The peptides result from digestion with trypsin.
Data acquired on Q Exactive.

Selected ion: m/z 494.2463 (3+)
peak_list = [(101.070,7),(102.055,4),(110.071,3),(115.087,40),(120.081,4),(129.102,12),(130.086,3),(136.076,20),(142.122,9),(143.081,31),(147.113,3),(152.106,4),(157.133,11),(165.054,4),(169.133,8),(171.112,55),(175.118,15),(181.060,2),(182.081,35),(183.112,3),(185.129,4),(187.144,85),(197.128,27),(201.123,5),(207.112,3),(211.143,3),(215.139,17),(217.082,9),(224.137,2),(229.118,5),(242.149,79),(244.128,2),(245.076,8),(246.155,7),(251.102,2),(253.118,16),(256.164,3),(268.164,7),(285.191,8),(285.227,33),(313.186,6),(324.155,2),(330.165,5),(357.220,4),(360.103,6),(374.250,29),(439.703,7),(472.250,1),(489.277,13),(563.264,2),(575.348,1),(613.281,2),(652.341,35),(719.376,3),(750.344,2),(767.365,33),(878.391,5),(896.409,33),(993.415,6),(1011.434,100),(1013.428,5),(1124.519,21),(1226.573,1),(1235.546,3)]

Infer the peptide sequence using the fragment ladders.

Precursor m/z 494.2463, charge 3+, neutral mass 1479.717 Da.

Reading from the C-terminal end, the y series starts at water plus a proton (19.018):
y1 175.118: +156.100 = R
y2 246.155: +71.037 = A
y3 374.250: +128.095 = K
y4 489.277: +115.027 = D
y5 652.341: +163.064 = Y
y6 767.365: +115.024 = D
y7 896.409: +129.044 = E
y8 1011.434: +115.025 = D
y9 1124.519: +113.085 = L/I
Step from the final y ion to the whole peptide (MH+): 356.21 = residues left unassigned

b ladder, starting at 1.007 for a proton, read from the N-terminus:
b2 143.081: +142.074 = a gap consistent with A + A
b3 256.164: +113.083 = L/I

Across the two ladders, b 256.164 to the complement of y 1124.519: 101.05 = T

What the steps support is [142.074 Da]LTLDEDYDKAR; they leave the rest open. Mass does not tell L from I, so L stands for either.

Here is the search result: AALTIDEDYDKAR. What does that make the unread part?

142.074 Da is AA, whose residues add up to 142.074.
Total: 1479.721 Da calculated, 1479.717 Da from the precursor.

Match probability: 99%
Peak assignments: 102.06 E immonium, 115.09 a2, 136.08 Y immonium, 143.08 b2, 157.13 internal AL-CO, 175.12 y1, 185.13 internal AL, 187.14 internal LT-CO, 197.13 internal LT-H2O, 201.12 internal ID-CO, 215.14 internal LT, 217.08 internal DE-CO, 229.12 internal ID, 244.13 internal DK, 245.08 internal DE, 246.16 y2, 256.16 b3, 330.17 internal TID, 360.10 internal DED, 374.25 y3, 439.70 y7-H2O++, 472.25 y4-NH3, 489.28 y4, 613.28 y10++, 652.34 y5, 750.34 y6-NH3, 767.37 y6, 878.39 y7-H2O, 896.41 y7, 993.42 y8-H2O, 1011.43 y8, 1124.52 y9